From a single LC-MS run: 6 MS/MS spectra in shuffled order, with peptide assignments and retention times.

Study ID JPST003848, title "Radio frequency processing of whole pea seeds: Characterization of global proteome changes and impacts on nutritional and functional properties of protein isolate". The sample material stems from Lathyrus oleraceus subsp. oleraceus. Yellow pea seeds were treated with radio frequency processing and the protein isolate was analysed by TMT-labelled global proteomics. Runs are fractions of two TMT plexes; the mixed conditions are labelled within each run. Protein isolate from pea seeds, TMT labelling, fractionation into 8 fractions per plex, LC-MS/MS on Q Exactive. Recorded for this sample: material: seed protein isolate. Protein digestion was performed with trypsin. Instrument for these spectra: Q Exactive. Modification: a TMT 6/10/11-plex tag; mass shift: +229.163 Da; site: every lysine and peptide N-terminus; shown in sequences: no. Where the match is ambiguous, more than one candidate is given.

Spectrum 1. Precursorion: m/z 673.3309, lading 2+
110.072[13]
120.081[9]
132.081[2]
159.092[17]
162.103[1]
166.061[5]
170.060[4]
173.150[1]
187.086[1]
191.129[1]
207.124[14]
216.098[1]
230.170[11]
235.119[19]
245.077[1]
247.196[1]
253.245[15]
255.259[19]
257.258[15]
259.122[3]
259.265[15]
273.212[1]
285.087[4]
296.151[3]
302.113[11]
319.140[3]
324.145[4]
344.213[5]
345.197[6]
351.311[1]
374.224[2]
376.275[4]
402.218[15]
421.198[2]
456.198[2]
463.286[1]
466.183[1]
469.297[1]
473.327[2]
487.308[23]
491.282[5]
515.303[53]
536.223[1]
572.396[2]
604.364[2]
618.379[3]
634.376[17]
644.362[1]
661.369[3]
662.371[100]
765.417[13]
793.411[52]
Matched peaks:
319.140: y2 +WN
456.198: y3 +H
345.197: b1 +D
402.218: b2 +G
515.303: b3 +I
662.371: b4 +F
793.411: b5 +M
302.113: y2-NH3
536.223: y4-NH3
644.362: b4-H2O
374.224: a2
487.308: a3
634.376: a4
765.417: a5
207.124: internal-PH-CO
235.119: internal-PH
296.151: internal-HW-CO
324.145: internal-HW
421.198: internal-PHW
110.072: imm H
120.081: imm F
159.092: imm W
230.170: whole tag
ID: DGIFMPHWN
Est. probability: 99%
Other possibilities: nothing close
Eluted at 64.1 min

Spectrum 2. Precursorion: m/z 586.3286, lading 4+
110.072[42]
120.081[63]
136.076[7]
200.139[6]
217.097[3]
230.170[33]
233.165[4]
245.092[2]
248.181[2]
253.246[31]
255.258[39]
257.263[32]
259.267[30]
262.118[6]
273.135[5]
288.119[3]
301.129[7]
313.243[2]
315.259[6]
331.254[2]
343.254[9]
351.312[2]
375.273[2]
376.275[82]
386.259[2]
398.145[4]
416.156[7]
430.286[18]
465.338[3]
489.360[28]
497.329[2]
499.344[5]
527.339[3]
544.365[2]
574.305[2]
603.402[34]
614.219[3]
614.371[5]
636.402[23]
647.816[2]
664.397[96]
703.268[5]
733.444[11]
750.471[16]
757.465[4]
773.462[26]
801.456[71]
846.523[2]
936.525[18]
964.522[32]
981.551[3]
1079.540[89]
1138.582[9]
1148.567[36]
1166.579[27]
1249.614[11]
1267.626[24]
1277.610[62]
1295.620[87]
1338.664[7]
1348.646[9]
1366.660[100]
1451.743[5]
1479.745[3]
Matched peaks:
376.275: y1 +K
489.360: y2 +I
603.402: y3 +N
750.471: y4 +F
343.254: b1 +L
430.286: b2 +S
527.339: b3 +P
664.397: b4 +H
801.456: b5 +H
964.522: b6 +Y
1079.540: b7 +D
1166.579: b8 +S
1295.620: b9 +E
1366.660: b10 +A
1479.745: b11 +I
733.444: y4-NH3
846.523: y5-NH3
1148.567: b8-H2O
1277.610: b9-H2O
1348.646: b10-H2O
315.259: a1
499.344: a3
636.402: a4
773.462: a5
936.525: a6
1138.582: a8
1267.626: a9
1338.664: a10
1451.743: a11
262.118: internal-FN
273.135: internal-HY-CO
288.119: internal-SEA
301.129: internal-HY
416.156: internal-HYD
110.072: imm H
120.081: imm F
136.076: imm Y
230.170: whole tag
ID: LSPHHYDSEAILFNIK
Est. probability: 99%
Other possibilities: nothing close
Eluted at 58.0 min

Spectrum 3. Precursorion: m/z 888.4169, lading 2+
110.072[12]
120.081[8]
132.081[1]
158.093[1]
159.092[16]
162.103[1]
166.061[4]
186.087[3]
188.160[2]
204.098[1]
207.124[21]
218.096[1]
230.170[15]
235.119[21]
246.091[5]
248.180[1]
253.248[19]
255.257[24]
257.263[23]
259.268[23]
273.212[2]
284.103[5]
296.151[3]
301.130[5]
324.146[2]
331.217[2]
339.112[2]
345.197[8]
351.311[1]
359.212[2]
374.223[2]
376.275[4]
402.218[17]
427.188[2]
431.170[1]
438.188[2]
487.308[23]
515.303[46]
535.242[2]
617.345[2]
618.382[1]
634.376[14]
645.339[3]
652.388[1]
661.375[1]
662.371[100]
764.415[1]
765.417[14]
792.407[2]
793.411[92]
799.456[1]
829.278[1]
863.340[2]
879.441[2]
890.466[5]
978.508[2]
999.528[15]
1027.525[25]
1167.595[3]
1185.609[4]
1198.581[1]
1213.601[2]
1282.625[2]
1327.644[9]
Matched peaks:
204.098: y2 +AN
345.197: b1 +D
402.218: b2 +G
515.303: b3 +I
662.371: b4 +F
793.411: b5 +M
890.466: b6 +P
1027.525: b7 +H
1213.601: b8 +W
1327.644: b9 +N
186.087: y2-H2O
431.170: y4-H2O
374.223: a2
487.308: a3
634.376: a4
765.417: a5
999.528: a7
1185.609: a8
207.124: internal-PH-CO
218.096: internal-NM-CO
235.119: internal-PH
246.091: internal-NM
296.151: internal-HW-CO
301.130: internal-WN
324.146: internal-HW
438.188: internal-HWN
535.242: internal-PHWN
110.072: imm H
120.081: imm F
159.092: imm W
230.170: whole tag
ID: DGIFMPHWNMNAN
Est. probability: 99%
Other possibilities: nothing close
Eluted at 67.9 min

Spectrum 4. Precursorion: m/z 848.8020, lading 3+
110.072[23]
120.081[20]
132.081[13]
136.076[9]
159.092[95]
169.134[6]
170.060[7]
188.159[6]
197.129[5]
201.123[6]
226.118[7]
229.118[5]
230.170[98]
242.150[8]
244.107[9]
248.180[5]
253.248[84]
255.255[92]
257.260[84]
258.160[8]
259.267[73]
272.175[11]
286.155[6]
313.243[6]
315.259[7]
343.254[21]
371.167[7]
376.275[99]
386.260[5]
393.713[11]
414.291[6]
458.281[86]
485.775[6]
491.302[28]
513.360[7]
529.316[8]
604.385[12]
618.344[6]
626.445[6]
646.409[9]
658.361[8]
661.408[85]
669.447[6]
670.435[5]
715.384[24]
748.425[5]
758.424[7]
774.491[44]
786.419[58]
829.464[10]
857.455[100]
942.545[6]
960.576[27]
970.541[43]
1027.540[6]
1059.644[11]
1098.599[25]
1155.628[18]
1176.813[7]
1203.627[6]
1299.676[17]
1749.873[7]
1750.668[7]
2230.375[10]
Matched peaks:
376.275: y1 +K
491.302: y2 +D
604.385: y3 +L
661.408: y4 +G
774.491: y5 +L
960.576: y6 +W
1059.644: y7 +V
343.254: b1 +I
458.281: b2 +N[Deamidated]
529.316: b3 +A
658.361: b4 +E
715.384: b5 +G
786.419: b6 +A
857.455: b7 +A
970.541: b8 +L
1098.599: b9 +Q
1155.628: b10 +G
1299.676: b12 +SG
315.259: a1
758.424: a6
829.464: a7
942.545: a8
201.123: internal-LD-CO
229.118: internal-LD
242.150: internal-LQ
244.107: internal-GW
258.160: internal-WV-CO
286.155: internal-WV
159.092: imm W
230.170: whole tag
ID: IN[Deamidated]AEGAALQGSGWVWLGLDK
Est. probability: 99%
Other possibilities: nothing close
Eluted at 91.0 min

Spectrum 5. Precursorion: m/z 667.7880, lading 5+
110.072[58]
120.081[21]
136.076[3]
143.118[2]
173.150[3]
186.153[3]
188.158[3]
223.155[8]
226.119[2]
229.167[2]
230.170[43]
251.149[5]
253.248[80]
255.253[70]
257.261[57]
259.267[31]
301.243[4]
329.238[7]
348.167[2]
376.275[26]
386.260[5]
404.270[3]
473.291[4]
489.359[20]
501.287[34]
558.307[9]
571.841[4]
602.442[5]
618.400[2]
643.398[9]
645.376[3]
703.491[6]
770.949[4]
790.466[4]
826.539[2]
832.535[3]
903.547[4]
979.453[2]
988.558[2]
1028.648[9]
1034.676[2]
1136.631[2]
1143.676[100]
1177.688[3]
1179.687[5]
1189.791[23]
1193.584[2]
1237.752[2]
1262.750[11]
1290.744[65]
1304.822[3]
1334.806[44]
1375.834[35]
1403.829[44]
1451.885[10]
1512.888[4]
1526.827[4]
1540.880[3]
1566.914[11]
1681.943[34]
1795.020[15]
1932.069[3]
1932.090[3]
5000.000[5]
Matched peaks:
376.275: y1 +K
489.359: y2 +L
602.442: y3 +I
703.491: y4 +T
832.535: y5 +E
1189.791: y6 +K
1304.822: y7 +D
1451.885: y8 +F
1566.914: y9 +D
1681.943: y10 +D
1795.020: y11 +I
1932.090: y12 +H
329.238: b1 +V
386.260: b2 +G
501.287: b3 +N[Deamidated]
558.307: b4 +G
1028.648: b6 +LK
1143.676: b7 +D
1290.744: b8 +F
1403.829: b9 +I
1540.880: b10 +H
770.949: b10^2+
301.243: a1
473.291: a3
1262.750: a8
1375.834: a9
1512.888: a10
223.155: internal-IH-CO
251.149: internal-IH
643.398: internal-N[Deamidated]GLK
110.072: imm H
120.081: imm F
230.170: whole tag
ID: VGN[Deamidated]GLKDFIHIDDFDKETILK
Est. probability: 99%
Other possibilities: nothing close
Eluted at 77.5 min

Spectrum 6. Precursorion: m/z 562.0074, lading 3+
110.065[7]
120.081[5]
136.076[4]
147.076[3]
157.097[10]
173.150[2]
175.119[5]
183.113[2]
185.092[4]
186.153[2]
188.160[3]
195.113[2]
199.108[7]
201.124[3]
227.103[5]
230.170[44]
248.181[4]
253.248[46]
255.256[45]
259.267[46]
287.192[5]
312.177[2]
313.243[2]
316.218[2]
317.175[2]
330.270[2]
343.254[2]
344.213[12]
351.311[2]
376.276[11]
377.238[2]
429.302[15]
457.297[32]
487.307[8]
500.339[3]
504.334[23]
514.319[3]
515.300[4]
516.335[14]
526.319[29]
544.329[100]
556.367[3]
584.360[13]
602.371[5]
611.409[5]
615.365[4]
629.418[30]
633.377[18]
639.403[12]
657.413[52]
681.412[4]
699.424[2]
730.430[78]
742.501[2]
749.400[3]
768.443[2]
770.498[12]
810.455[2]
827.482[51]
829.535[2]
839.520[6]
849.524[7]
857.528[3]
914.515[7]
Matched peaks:
147.076: y1 +Q
504.334: y2 +K
633.377: y3 +E
730.430: y4 +P
827.482: y5 +P
914.515: y6 +S
287.192: b1 +G
344.213: b2 +G
457.297: b3 +L
544.329: b4 +S
657.413: b5 +I
770.498: b6 +I
857.528: b7 +S
487.307: y2-NH3
615.365: y3-H2O
810.455: y5-NH3
526.319: b4-H2O
639.403: b5-H2O
839.520: b7-H2O
316.218: a2
429.302: a3
516.335: a4
629.418: a5
742.501: a6
829.535: a7
157.097: internal-SP-CO
183.113: internal-LS-H2O
185.092: internal-SP
195.113: internal-PP
199.108: internal-PE-CO
201.124: internal-LS
227.103: internal-PE
584.360: internal-PEK
681.412: internal-PPEK
230.170: whole tag
ID: GGLSIISPPEKQ
Est. probability: 99%
Other possibilities: nothing close
Eluted at 56.2 min